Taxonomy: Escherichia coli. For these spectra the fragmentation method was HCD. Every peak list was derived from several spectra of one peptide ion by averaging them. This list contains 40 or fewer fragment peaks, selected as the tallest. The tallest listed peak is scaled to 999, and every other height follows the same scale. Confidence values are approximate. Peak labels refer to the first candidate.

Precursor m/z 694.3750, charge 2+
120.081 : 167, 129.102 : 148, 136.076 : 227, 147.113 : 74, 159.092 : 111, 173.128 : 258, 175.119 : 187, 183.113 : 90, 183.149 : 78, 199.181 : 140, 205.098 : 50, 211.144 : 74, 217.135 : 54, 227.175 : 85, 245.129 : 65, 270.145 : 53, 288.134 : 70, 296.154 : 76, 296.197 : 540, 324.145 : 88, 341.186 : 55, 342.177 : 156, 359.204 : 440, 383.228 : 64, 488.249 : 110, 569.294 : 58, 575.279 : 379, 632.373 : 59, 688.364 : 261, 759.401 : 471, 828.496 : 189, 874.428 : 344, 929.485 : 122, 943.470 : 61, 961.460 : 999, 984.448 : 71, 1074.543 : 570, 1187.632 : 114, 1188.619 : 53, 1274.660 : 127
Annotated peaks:
175.119,y1
359.204,y3
488.249,y4
575.279,y5
688.364,y6
759.401,y7
874.428,y8
961.460,y9
1074.543,y10
1187.632,y11
1274.660,y12
342.177,y3-NH3
183.113,b2-H2O
296.197,b3-H2O
173.128,a2
199.181,internal IL-CO
227.175,internal IL
1188.619,y11 M+1
Best match: ISILSDALSEPSR
Reliability: 99%
PTMs: none | Chemical formula: C59H102N16O22 | Monoisotopic mass: 1386.7355 Da | Share of listed intensity explained: 73% | Organism: Escherichia coli | Order not shown by the fragments: P11-S12